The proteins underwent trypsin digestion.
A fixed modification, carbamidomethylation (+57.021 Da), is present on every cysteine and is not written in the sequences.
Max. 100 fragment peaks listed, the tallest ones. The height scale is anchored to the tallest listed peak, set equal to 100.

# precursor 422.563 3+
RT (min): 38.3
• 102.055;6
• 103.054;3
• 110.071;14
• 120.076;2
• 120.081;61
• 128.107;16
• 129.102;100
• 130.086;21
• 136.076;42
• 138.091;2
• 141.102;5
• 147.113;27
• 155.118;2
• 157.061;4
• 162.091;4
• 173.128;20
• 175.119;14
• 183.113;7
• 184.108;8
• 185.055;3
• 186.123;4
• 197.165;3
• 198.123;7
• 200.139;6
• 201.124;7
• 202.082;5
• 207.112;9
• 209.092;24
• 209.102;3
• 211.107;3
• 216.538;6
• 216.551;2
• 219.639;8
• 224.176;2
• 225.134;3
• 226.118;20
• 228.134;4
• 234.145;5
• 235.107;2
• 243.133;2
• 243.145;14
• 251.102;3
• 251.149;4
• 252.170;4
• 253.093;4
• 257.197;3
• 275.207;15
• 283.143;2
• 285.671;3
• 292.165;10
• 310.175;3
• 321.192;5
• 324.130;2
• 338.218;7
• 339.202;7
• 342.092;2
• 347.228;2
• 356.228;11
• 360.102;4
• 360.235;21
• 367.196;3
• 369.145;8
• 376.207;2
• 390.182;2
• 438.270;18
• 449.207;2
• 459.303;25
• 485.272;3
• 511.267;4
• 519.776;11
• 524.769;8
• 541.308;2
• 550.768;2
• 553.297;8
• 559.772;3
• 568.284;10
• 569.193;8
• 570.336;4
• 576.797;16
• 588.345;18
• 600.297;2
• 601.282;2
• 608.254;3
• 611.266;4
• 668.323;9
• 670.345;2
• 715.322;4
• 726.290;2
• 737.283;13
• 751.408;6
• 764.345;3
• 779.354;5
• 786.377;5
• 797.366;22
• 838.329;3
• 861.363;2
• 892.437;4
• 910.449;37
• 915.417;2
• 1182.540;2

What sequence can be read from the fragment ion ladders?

In neutral form, the 3+ precursor at m/z 422.563 has a mass of 1264.667 Da.

y ions: C-terminus first, starting mass water plus a proton (19.018):
y1 147.113: +128.095 = K
y2 275.207: +128.094 = K
y3 438.270: +163.063 = Y
y4 553.297: +115.027 = D
y5 668.323: +115.026 = D
y6 797.366: +129.043 = E
y7 910.449: +113.083 = L/I
Beyond the last y ion, up to the whole peptide (MH+): 355.23 = unidentified residues

b ions read from the N-terminal end; the starting point is a proton (1.007):
b2 228.134: +227.127 = a gap (could be A + R, or L/I + N, or Q + V, in either order)
b3 356.228: +128.094 = K

Result: (227.127 Da)KLEDDYKK, incomplete where a mass is shown. L is written for L/I.

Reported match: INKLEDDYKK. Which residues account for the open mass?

IN accounts for the 227.127 gap (calc. 227.127).
The whole peptide comes to 1264.666 Da, against 1264.667 measured.

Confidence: very high, 99%
Fragment ions: 102.055 imm. E; 129.102 y1-18; 130.086 y1-17; 136.076 imm. Y; 147.113 y1; 200.139 a2; 211.107 b2-17; 219.639 y3(2+); 228.134 b2; 257.197 y2-18; 275.207 y2; 338.218 b3-18; 339.202 b3-17; 342.092 int EDD-18; 356.228 b3; 360.102 int EDD; 390.182 y6-18(2+); 438.270 y3; 485.272 int NKLE; 511.267 y8-17(2+); 519.776 y8(2+); 553.297 y4; 568.284 y9-17(2+); 576.797 y9(2+); 668.323 y5; 779.354 y6-18; 797.366 y6; 892.437 y7-18; 910.449 y7